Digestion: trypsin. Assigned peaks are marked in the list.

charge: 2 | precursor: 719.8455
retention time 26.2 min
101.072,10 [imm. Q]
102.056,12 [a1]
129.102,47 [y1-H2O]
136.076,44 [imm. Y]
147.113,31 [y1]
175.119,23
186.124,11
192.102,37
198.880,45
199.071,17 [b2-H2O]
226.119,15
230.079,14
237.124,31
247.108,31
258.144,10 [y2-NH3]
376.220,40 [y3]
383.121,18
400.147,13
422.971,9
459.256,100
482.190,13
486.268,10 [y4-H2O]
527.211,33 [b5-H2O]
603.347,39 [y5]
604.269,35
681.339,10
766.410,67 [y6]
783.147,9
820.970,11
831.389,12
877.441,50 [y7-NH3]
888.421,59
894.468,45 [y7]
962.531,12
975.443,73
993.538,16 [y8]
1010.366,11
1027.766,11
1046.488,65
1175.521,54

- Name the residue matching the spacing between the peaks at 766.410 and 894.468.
  The residue mass of glutamine (Q) is 128.059, which matches the gap of 128.058.

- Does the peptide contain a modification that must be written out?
  No, none to report.

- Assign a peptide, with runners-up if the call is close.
  ESDNVQYVQTQK
Match confidence: firm, 99%

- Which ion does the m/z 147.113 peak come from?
  m/z: 147.113 | Ion: y1 | Description: the last residue (K), charge 1+

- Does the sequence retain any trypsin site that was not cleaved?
  No, none.

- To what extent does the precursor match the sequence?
  The deviation from the calculated m/z of 719.8441 is +2.0 ppm.